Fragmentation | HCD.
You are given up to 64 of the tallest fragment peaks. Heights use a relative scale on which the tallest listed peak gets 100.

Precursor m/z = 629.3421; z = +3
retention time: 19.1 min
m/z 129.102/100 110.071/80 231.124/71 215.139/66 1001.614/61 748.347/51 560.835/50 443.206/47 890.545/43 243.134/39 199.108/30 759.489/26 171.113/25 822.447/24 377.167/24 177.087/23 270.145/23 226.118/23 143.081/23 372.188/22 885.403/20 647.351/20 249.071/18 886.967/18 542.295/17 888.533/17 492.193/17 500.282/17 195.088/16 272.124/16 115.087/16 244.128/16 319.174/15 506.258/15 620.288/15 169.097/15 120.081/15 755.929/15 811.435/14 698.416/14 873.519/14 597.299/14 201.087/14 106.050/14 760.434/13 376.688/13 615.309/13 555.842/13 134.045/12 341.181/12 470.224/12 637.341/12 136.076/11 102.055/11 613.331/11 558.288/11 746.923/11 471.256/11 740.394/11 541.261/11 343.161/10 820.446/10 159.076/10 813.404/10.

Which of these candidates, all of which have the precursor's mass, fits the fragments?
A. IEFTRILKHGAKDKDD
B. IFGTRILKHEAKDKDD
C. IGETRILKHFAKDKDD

A. How many b and y ions match? 15 for A, 6 for B and 7 for C.

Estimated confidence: high
Fragment assignments: 134.05 [y1]; 249.07 [y2]; 377.17 [y3]; 492.19 [y4]; 620.29 [y5]; 748.35 [y7]; 885.40 [y8]; 443.21 [y8++]; 822.45 [y14++]; 886.97 [y15++]; 243.13 [b2]; 647.35 [b5]; 760.43 [b6]; 873.52 [b7]; 1001.61 [b8]; 740.39 [y13-NH3++]; 372.19 [b3-H2O]; 560.84 [b9-H2O++]; 746.92 [b13-NH3++]; 215.14 [a2]; 195.09 [int(HG)]; 244.13 [int(KD)]; 102.06 [imm(E)]; 110.07 [imm(H)]; 120.08 [imm(F)]